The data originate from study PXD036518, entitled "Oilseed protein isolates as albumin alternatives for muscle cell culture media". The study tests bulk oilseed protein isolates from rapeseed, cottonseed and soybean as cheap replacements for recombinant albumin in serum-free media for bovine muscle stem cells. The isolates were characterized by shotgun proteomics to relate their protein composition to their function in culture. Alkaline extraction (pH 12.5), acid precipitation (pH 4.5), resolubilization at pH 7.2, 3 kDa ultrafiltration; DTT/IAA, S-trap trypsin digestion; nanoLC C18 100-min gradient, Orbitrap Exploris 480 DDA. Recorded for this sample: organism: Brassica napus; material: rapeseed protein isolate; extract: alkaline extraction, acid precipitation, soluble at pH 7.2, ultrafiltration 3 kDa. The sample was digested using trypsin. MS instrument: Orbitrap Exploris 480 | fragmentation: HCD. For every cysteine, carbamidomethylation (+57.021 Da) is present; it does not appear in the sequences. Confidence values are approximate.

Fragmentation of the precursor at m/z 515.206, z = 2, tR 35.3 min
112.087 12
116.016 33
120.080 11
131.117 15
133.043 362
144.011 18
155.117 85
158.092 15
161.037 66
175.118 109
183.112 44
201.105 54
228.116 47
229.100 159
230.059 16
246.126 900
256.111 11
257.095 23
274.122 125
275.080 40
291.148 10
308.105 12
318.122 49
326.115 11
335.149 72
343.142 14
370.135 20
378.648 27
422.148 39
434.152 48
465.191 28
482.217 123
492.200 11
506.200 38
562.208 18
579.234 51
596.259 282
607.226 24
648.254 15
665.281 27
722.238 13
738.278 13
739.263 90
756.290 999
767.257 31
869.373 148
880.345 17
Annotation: {"112.087": "R-NH3 immonium", "120.080": "F immonium", "133.043": "a(1)", "158.092": "y(1)-NH3", "175.118": "y(1)", "246.126": "a(2)", "256.111": "b(2)-H2O", "274.122": "b(2)", "275.080": "internal CN", "308.105": "internal FC", "318.122": "y(2)-NH3", "335.149": "y(2)", "370.135": "y(5)-NH3++", "378.648": "y(5)++", "422.148": "internal CNF", "434.152": "b(3)", "465.191": "y(3)-NH3", "482.217": "y(3)", "506.200": "precursor-H2O++", "579.234": "y(4)-NH3", "596.259": "y(4)", "739.263": "y(5)-NH3", "756.290": "y(5)", "869.373": "y(6)"}
Leading candidate: CLCNFCR
Assignment confidence: near certain, 99%
Modifications: only the fixed ones
Chemical formula: C40H64N14O12S3
Theoretical neutral mass: 1028.3990 Da
Cleavages seen: 6 of 6
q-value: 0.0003
Observed mass: 1028.397 Da